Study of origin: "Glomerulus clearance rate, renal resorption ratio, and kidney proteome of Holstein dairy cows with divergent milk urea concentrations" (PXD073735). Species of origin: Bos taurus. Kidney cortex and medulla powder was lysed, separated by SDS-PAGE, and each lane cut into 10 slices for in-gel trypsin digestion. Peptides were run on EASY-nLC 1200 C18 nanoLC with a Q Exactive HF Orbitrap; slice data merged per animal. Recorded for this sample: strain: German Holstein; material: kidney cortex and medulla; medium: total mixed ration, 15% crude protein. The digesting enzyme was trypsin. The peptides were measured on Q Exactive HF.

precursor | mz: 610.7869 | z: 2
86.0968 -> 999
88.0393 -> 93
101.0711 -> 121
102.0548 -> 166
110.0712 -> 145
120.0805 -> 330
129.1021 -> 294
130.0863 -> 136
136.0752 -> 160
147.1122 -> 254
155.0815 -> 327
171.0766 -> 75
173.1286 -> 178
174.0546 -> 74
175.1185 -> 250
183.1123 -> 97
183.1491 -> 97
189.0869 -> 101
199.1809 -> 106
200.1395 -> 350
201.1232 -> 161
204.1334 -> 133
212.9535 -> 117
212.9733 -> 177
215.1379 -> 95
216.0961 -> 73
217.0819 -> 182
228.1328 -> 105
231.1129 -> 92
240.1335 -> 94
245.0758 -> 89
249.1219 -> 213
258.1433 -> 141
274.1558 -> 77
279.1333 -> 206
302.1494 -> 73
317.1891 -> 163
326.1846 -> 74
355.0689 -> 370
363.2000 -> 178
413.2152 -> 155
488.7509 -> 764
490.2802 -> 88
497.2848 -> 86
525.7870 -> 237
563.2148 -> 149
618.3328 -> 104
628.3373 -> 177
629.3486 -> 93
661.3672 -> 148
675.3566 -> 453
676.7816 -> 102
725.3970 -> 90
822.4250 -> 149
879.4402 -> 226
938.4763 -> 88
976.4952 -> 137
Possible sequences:
1. DEPGFGGAFPAR (0.99)
Monoisotopic mass: 1219.5622 Da
Precursor error: -2.4 ppm
Matched intensity: 31%
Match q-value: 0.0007
From protein: Mitochondrial outer membrane protein SLC25A46 (SLC25A46, A0AAA9SRY9)
Residues: 20-31
Annotated peaks:
- 88.0393: a1
- 102.0548: imm(E)
- 120.0805: imm(F)
- 175.1185: y1
- 217.0819: a2
- 245.0758: b2
- 302.1494: internal PGF
- 326.1846: y3-NH3
- 488.7509: y10++
- 490.2802: y4
- 618.3328: y6
- 675.3566: y7
- 822.4250: y8
- 879.4402: y9
- 976.4952: y10